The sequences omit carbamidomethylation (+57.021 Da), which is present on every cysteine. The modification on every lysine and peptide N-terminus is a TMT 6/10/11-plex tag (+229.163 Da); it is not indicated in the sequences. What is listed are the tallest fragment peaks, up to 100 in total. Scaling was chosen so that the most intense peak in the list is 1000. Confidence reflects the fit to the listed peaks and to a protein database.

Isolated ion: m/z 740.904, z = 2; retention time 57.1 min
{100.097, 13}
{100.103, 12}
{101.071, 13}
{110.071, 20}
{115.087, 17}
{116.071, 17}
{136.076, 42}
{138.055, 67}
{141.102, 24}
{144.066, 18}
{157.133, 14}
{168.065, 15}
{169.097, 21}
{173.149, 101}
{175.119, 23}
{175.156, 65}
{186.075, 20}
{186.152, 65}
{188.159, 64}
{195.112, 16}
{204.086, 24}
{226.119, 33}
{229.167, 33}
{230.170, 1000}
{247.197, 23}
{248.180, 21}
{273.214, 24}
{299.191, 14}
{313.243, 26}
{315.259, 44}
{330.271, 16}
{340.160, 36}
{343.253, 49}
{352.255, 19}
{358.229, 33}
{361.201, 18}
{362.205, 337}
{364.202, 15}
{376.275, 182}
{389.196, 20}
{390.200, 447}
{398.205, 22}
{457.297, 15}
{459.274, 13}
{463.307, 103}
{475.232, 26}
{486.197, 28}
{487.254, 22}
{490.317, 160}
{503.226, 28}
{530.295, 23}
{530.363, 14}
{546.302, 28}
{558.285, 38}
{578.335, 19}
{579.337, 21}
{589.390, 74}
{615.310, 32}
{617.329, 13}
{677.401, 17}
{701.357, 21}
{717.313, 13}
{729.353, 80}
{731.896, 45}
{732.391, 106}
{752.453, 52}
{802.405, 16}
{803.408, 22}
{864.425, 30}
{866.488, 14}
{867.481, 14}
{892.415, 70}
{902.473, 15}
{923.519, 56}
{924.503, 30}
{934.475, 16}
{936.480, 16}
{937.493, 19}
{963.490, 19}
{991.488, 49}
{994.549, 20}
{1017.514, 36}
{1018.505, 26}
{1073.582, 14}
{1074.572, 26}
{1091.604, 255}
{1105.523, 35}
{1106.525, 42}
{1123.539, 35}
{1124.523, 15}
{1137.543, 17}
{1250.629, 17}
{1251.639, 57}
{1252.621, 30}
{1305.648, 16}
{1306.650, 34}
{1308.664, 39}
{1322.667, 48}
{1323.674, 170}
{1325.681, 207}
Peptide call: CPAGNYVNK (99%)
Modifications: only the fixed ones; Elemental formula: C59[13C]8H107N15[15N]2O18S; Intensity explained: 61%; Cleavages seen: 8 of 8; Specificity: one end was not made by the enzyme; Order not shown by the fragments: none
Assignments:
230.170  intact tag
390.200  b1
362.205  a1
1091.604  y8
376.275  y1
490.317  y2
732.391  precursor-NH3^2
729.353  b5
589.390  y3
892.415  b6
923.519  y6
752.453  y4
991.488  b7
731.896  precursor-H2O^2
136.076  imm. Y
1106.525  b8 isotope
558.285  b3
340.160  internal-PAGN
1105.523  b8
226.119  internal-PAG
615.310  b4
864.425  a6
503.226  internal-PAGNY
546.302  y8^2
1074.572  y8-NH3
530.295  a3
487.254  b2
701.357  a5
994.549  y7
963.490  a7
866.488  y5

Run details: Taxonomy: Equus caballus. Sample conditions: material: saliva; mixed conditions: acute abdominal disease and healthy horses with pooled internal standard. Proteins were cut into peptides with trypsin. Instrument: Q Exactive Plus.